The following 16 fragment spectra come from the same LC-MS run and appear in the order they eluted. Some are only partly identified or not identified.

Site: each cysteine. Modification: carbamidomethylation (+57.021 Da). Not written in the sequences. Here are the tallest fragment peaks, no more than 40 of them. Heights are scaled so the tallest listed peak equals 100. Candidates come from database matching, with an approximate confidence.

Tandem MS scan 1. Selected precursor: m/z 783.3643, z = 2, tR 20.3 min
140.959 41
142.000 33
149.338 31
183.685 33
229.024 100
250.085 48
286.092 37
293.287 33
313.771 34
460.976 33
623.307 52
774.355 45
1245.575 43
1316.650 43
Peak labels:
  623.307 b11²⁺
  250.085 y2
  774.355 parent-H2O²⁺
  1316.650 b12
Leading candidate: KELRGTESTQDACA
Confidence: about even, 60%
Other possibilities: anything else (about even, 40%)

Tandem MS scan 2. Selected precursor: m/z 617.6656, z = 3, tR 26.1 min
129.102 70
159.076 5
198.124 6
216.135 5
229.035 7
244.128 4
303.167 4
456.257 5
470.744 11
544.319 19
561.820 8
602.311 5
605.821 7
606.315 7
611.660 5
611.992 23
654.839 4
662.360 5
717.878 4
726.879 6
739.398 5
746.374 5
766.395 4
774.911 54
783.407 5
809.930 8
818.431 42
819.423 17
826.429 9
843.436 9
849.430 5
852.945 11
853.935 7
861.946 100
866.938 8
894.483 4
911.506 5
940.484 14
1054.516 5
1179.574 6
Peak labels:
  861.946 y16²⁺
  774.911 y14²⁺
  818.431 y15²⁺
  611.992 parent-NH3³⁺
  544.319 y5
  940.484 y9
  470.744 y9²⁺
  852.945 y16-H2O²⁺
  843.436 y8
  809.930 y15-NH3²⁺
  605.821 y11²⁺
  198.124 b2-H2O
  911.506 b8
  746.374 y7
  662.360 y12²⁺
  456.257 b8²⁺
  739.398 b14²⁺
  1054.516 y10
  216.135 b2
  611.660 parent-H2O³⁺
  894.483 b8-NH3
  717.878 y13-NH3²⁺
  303.167 b3
  766.395 y14-NH3²⁺
Leading candidate: KSSPQIRNPPSDAVQRA
Confidence: almost certain, 99%
Calculated mass: 1849.9759 Da
Precursor mass error: -0.5 ppm

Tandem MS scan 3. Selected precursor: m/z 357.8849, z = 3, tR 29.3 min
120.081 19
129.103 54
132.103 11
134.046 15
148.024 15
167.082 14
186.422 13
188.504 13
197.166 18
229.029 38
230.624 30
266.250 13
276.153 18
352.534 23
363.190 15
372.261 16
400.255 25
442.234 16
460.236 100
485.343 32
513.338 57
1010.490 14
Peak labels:
  460.236 y4
  513.338 b5
  129.103 y1-H2O
  485.343 a5
  230.624 y4²⁺
  400.255 b4
  276.153 y2
  442.234 y4-H2O
  372.261 a4
  363.190 y3
Leading candidate: KSAILVPSEK
Confidence: almost certain, 99%
Calculated mass: 1070.6336 Da
Precursor mass error: -0.6 ppm

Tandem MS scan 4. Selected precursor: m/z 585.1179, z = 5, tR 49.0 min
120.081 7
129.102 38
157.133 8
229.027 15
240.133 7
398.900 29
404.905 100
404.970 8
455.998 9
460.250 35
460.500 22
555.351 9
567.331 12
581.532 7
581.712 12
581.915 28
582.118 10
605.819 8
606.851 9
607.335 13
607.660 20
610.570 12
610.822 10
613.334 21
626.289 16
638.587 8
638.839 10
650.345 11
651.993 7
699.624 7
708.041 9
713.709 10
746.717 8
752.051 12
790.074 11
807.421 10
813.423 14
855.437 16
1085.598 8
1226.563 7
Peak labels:
  404.905 y10³⁺
  581.915 parent-NH3⁵⁺ iso1
  613.334 y16³⁺
  855.437 b16²⁺
  626.289 internal PEGRAD
  813.423 y22³⁺
  752.051 y20³⁺
  581.712 parent-NH3⁵⁺
  582.118 parent-NH3⁵⁺ iso2
  713.709 y19³⁺
  555.351 b5
  606.851 y10²⁺
  240.133 b2-H2O
Leading candidate: KELLALDSVDPEGRADVRQARRDGVR
Confidence: about even, 60%
Other possibilities: anything else (about even, 40%)

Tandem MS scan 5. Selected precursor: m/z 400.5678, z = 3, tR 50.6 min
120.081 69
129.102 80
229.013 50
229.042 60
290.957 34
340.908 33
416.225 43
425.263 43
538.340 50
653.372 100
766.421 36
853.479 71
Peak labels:
  653.372 y5
  853.479 y7
  120.081 F immonium
  538.340 y4
  416.225 b4-H2O
  425.263 y3
Leading candidate: KAFSIDIIRH
Confidence: highly likely, 90%
Calculated mass: 1198.6822 Da
Precursor mass error: -0.6 ppm

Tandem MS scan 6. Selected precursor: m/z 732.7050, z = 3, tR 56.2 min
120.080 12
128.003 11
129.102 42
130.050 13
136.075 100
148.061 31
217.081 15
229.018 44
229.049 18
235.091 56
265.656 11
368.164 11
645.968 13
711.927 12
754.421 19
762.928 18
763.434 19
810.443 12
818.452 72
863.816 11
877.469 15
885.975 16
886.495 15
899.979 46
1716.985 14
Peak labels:
  136.075 Y immonium
  818.452 b13²⁺
  235.091 y2
  899.979 b14²⁺
  148.061 y1
  754.421 b6
  217.081 y2-H2O
  130.050 y1-H2O
  120.080 b2-H2O²⁺
Leading candidate: KQQQQLLNLRQEQYYSE
Confidence: highly likely, 90%
Calculated mass: 2195.0971 Da
Precursor mass error: -1.8 ppm

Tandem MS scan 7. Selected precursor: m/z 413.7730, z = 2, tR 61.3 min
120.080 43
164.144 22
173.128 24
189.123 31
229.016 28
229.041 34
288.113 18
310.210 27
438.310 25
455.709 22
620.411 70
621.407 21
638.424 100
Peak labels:
  638.424 b6
  620.411 b6-H2O
  189.123 y2
  310.210 internal PVL
  438.310 b4
  621.407 b6-NH3
Leading candidate: KPVLISLG
Confidence: highly likely, 90%
Calculated mass: 825.5324 Da
Precursor mass error: -1.1 ppm

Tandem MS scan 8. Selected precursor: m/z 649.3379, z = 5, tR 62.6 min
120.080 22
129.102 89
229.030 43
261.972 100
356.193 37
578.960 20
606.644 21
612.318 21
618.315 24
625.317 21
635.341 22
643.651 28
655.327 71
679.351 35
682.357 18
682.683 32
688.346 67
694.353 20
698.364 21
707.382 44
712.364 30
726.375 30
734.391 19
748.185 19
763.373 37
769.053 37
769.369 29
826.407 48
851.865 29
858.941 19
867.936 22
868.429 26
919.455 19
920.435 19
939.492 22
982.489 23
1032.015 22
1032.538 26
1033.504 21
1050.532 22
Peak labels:
  655.327 b19³⁺
  688.346 b20³⁺
  826.407 y7
  356.193 y3
  712.364 y6
  982.489 b19²⁺
  1032.015 b20²⁺
  1050.532 y9-NH3
  867.936 b17²⁺
  939.492 y8
  625.317 b13²⁺
  694.353 y6-H2O
  578.960 b17³⁺
  919.455 b10
Leading candidate: KRASSSGSASKSDKDLETQVIQLNEQVHSL
Confidence: highly likely, 90%
Calculated mass: 3241.6539 Da
Precursor mass error: -0.2 ppm

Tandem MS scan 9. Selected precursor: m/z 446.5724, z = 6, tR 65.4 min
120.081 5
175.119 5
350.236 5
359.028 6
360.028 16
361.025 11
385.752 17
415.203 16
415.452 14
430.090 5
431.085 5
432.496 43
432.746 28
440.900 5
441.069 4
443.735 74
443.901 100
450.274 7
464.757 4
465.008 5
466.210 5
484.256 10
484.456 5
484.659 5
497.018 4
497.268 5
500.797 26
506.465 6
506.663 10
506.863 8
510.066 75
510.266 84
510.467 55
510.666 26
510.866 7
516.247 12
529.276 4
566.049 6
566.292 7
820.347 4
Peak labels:
  443.901 parent-NH3⁶⁺ iso1
  443.735 parent-NH3⁶⁺
  500.797 y9²⁺
  385.752 y7²⁺
  450.274 y8²⁺
  350.236 y6²⁺
  120.081 F immonium
  175.119 y1
  466.210 b7-NH3²⁺
Leading candidate: KERFEEEARLRDDTEAAIRALR
Confidence: about even, 60%
Other possibilities: anything else (about even, 40%)

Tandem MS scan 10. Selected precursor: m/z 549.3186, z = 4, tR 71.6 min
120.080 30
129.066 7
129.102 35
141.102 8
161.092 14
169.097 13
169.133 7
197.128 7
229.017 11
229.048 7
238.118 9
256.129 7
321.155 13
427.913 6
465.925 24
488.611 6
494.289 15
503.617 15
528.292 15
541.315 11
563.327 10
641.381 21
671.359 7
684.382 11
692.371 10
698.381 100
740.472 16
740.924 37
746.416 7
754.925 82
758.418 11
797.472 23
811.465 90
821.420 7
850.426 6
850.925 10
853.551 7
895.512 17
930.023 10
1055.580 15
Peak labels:
  740.472 b8
  1055.580 y10
  528.292 y10²⁺
  758.418 y7
  930.023 b19-NH3²⁺
  853.551 b9
  671.359 y13²⁺
Leading candidate: KTGVLAAVLASQPSIPRSVGKD
Confidence: about even, 60%
Other possibilities: anything else (about even, 40%)

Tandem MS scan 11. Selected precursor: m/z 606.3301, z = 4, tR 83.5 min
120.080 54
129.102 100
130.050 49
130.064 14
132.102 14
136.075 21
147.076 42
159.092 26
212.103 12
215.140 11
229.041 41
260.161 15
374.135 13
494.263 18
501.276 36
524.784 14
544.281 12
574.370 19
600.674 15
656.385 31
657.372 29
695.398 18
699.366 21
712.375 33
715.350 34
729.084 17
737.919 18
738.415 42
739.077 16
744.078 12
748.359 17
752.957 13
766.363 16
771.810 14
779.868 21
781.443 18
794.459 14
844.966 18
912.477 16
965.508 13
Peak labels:
  130.050 y1-NH3
  147.076 y1
  501.276 b5
  159.092 W immonium
  699.366 y12²⁺
  494.263 y4
  912.477 b8
  260.161 y2
  524.784 y9-H2O²⁺
  965.508 y8
Leading candidate: KGTDVPKWISIMTERSVPHLQ
Confidence: highly likely, 90%
Calculated mass: 2421.2838 Da
Precursor mass error: +3.1 ppm

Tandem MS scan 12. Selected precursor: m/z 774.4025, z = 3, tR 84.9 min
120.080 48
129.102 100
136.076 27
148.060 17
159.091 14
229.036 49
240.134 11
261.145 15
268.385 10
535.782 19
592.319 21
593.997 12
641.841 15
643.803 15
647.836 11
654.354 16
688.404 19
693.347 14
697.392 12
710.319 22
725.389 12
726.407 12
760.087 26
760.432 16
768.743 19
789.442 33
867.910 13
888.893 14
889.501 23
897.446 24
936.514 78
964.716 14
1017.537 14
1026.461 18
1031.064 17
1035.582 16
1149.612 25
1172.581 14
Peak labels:
  936.514 y8
  120.080 F immonium
  789.442 y7
  1149.612 y10
  897.446 b11
  688.404 y6
  148.060 y1
  654.354 b8
  1035.582 y9
  643.803 b14²⁺
  261.145 y2
  693.347 b15²⁺
  1172.581 b13
  725.389 b9
  240.134 internal APA
Leading candidate: KASGAPAAADGFQNVFTGRTLLE
Confidence: highly likely, 90%
Calculated mass: 2320.1812 Da
Precursor mass error: +1.9 ppm

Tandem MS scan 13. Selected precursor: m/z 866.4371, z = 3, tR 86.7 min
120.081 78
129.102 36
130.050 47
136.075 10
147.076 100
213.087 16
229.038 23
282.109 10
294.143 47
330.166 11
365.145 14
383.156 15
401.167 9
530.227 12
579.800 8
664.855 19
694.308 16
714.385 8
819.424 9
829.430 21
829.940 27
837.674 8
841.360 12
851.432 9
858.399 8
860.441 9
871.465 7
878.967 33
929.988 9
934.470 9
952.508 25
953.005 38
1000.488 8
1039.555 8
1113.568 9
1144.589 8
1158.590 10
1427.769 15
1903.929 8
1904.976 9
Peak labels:
  147.076 y1
  120.081 F immonium
  130.050 y1-NH3
  294.143 y2
  953.005 b18²⁺ iso1
  129.102 b2²⁺
  878.967 b17²⁺
  952.508 b18²⁺
  829.430 b16²⁺
  664.855 b13²⁺
  213.087 internal PD
  694.308 y6
  1427.769 b14
  841.360 y7
  330.166 internal VTE
  1158.590 b11
  401.167 internal PDST
  860.441 parent-H2O³⁺
  714.385 b14²⁺
  579.800 b11²⁺
Leading candidate: KKLTAGEACAQGLVTEVFPDSTFQ
Confidence: highly likely, 90%
Calculated mass: 2596.2843 Da
Precursor mass error: +2.0 ppm

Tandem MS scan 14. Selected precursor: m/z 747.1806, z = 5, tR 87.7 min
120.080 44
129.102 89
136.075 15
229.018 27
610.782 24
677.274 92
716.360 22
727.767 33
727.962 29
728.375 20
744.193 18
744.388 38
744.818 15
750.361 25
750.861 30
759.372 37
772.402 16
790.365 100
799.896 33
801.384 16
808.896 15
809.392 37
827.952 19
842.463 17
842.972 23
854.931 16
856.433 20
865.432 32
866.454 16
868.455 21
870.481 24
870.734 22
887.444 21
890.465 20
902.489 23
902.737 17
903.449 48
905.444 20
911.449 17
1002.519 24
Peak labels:
  790.365 y6
  677.274 y5
  903.449 y7
  120.080 F immonium
  759.372 b13²⁺
  799.896 b14-H2O²⁺
  865.432 b15²⁺
  750.861 b13-NH3²⁺
  750.361 b13-H2O²⁺
  610.782 b10²⁺
  1002.519 y8
  887.444 y15²⁺
  856.433 b15-H2O²⁺
  801.384 b6
  808.896 b14²⁺
Leading candidate: KREEEEFNTGPLSVLTQSVKNNTQVLINCRNN
Confidence: highly likely, 90%
Calculated mass: 3730.8697 Da
Precursor mass error: -0.8 ppm

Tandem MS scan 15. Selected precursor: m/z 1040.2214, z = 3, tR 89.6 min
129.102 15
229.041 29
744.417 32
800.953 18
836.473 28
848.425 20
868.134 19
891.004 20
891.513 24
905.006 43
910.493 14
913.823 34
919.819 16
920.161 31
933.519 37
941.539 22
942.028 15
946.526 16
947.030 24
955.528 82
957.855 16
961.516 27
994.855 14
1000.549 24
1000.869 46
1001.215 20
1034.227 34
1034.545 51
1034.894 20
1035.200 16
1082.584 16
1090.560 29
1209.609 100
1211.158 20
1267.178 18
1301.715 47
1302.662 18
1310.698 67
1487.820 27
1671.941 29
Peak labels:
  1209.609 y12
  955.528 b17²⁺
  1310.698 b25²⁺
  1034.545 parent-NH3³⁺
  1301.715 b25-H2O²⁺
  905.006 b16²⁺
  1034.227 parent-H2O³⁺
  744.417 b13²⁺
  1671.941 b15
  836.473 b15²⁺
  1487.820 b13
  947.030 b17-H2O²⁺ iso1
  800.953 b14²⁺
  1267.178 b24²⁺
  946.526 b17-H2O²⁺
Leading candidate: KNSPLVSRLTLYDIAHTPGVAADLSHIET
Confidence: highly likely, 90%
Calculated mass: 3117.6459 Da
Precursor mass error: -1.1 ppm

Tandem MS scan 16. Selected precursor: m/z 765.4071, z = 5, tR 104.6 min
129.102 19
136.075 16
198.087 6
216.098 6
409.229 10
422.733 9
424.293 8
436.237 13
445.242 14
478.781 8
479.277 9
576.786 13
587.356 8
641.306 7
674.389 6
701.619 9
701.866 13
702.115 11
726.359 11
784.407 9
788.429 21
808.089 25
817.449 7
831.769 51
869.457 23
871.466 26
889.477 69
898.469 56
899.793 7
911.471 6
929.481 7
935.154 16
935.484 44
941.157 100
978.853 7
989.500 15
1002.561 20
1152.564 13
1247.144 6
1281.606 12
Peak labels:
  941.157 y26³⁺
  889.477 b8
  898.469 y25³⁺
  831.769 y23³⁺
  871.466 b8-H2O
  808.089 y22³⁺
  869.457 y24³⁺
  788.429 b7
  1002.561 b9
  136.075 Y immonium
  989.500 y9
  445.242 b8²⁺
  1152.564 y10
  436.237 b8-H2O²⁺
  576.786 y10²⁺
  1281.606 y11
  726.359 y13²⁺
  409.229 y7²⁺
  784.407 y21³⁺
  587.356 b5
  424.293 b4
  817.449 y7
  641.306 y11²⁺
  978.853 y27³⁺
  674.389 b6
  1247.144 y23²⁺
  216.098 internal NT
  198.087 internal NT-H2O
Leading candidate: KPVVYSNTIQSLAAIVRAMDTLGIEYGDKERKADA
Confidence: highly likely, 90%
Calculated mass: 3821.9986 Da
Precursor mass error: +0.1 ppm

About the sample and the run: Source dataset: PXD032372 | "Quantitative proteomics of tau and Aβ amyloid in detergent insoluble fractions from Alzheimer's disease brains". The material is from Homo sapiens. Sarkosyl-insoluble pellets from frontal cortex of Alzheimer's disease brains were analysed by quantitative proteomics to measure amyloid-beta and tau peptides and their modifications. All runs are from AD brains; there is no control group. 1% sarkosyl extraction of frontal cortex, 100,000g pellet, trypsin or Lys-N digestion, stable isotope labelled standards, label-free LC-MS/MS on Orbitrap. Sample conditions: material: frontal cortex; clinical group: Alzheimer's disease. The sample was digested using Lys-N. Peptides were fragmented with HCD and the spectra were recorded on Orbitrap Eclipse.